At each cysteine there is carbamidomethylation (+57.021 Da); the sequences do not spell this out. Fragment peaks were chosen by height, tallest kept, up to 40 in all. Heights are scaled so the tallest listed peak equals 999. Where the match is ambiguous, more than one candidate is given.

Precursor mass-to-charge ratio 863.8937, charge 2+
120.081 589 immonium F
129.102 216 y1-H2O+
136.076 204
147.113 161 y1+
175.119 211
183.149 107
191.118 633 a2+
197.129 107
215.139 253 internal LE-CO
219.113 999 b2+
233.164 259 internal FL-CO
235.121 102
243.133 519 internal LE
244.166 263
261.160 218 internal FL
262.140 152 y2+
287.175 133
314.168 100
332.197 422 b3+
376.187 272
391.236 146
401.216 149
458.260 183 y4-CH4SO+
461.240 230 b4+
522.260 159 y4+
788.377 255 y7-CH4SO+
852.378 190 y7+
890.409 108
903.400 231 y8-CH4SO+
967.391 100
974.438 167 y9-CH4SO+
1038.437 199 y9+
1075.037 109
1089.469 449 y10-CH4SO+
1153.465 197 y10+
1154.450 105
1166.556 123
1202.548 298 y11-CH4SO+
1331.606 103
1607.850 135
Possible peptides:
- AFLEIDADSNEM(+15.99)IDK (99%)
Modifications: oxidation on M12 | Elemental formula: C73H115N17O29S | Calculated monoisotopic mass: 1725.7767 Da | Matched intensity: 73% | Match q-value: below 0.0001 | Source protein: Tegument antigen (A12, P14202) | Observed mass: 1725.773 Da | Order not fixed by the main ion series: A1-F2, A7-D8, S9-E11, M12-I13

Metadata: The sample was sourced from Schistosoma mansoni. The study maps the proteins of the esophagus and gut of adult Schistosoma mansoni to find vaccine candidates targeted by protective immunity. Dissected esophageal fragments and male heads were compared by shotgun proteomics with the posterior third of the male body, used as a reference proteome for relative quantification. Conditions of this sample: material: male posterior third (back end); time: adult, 45 days after mouse infection; sex: male. Digest: trypsin.